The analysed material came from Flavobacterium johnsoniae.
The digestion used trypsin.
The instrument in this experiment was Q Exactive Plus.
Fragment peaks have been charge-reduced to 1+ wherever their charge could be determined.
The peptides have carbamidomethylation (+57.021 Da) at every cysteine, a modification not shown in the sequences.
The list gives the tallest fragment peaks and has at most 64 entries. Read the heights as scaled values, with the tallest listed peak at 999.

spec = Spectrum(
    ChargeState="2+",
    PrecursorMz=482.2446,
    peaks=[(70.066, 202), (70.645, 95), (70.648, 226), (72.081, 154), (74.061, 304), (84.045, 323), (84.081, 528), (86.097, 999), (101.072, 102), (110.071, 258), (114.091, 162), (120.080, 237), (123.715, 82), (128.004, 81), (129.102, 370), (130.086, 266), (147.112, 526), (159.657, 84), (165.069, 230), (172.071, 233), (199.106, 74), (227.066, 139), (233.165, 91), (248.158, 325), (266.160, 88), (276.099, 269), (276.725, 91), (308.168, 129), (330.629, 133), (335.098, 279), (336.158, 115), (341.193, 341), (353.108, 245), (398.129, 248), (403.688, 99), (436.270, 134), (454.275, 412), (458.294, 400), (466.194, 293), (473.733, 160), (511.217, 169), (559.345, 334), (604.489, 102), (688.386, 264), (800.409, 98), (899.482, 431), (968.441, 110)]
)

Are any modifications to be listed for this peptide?
Yes, it carries oxidation on M1.

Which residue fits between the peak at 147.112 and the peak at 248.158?
Between the peaks lies a gap of 101.046, matching threonine (T), for which the residue mass is 101.048.

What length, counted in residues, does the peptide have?
Peptide length = 8 residues.

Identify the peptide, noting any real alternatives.
M(ox)QETPLTK (0.99)

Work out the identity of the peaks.
147.11 -> y1, 248.16 -> y2, 458.29 -> y4, 559.35 -> y5, 688.39 -> y6, 276.10 -> b2, 129.10 -> y1-H2O, 130.09 -> y1-NH3, 473.73 -> precursor-NH3^2, 70.07 -> imm. P, 74.06 -> imm. T, 84.05 -> imm. E-H2O, 84.08 -> imm. K-NH3, 86.10 -> imm. L/I, 101.07 -> imm. Q

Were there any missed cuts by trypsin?
Zero missed sites.

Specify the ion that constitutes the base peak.
The annotation at m/z 86.097 is imm. L/I, which stands for the immonium ion of leucine or isoleucine.

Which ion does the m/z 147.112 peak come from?
m/z 147.112, ion y1, the last residue (K), charge 1+.